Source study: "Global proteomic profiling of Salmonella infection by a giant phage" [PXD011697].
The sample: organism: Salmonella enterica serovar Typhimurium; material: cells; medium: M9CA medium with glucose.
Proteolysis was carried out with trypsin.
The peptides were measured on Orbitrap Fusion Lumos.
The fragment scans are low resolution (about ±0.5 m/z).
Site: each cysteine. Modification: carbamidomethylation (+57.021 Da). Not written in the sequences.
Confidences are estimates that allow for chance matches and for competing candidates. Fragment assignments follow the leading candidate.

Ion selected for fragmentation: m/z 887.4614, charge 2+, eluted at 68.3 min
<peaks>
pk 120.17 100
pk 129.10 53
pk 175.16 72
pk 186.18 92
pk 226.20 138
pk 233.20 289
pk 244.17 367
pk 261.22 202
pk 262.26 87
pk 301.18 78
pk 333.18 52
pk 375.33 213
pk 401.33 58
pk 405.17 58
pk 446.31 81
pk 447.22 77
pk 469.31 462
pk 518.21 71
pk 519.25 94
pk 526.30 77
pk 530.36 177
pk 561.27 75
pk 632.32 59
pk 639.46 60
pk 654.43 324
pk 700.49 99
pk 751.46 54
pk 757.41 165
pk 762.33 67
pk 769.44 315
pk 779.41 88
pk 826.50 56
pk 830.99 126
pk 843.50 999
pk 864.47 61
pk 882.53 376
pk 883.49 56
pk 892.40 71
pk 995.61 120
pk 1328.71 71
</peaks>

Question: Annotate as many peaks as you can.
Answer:
* 244.17 = y2
* 469.31 = y4
* 654.43 = y6
* 769.44 = y7
* 882.53 = y8
* 995.61 = y9
* 1328.71 = y11
* 700.49 = y12²⁺
* 757.41 = y13²⁺
* 830.99 = y14²⁺
* 261.22 = b2
* 375.33 = b3
* 446.31 = b4
* 561.27 = b5
* 779.41 = b6
* 892.40 = b7
* 129.10 = y1-H2O
* 226.20 = y2-H2O
* 762.33 = b6-NH3
* 233.20 = a2
* 120.17 = imm F
* 883.49 = y8 isotope

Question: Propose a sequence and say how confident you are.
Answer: IFNADW[Dioxidation]IIDGKPQPK
Confidence: fairly confident, 90%
Not ruled out: -

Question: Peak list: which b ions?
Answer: b2, b3, b4, b5, b6 and b7.

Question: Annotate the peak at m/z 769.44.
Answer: m/z 769.44: y7, the last 7 residues (DGKPQPK), charge 1+.

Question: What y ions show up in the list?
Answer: y2, y4, y6, y7, y8, y9, y11, y12, y13 and y14.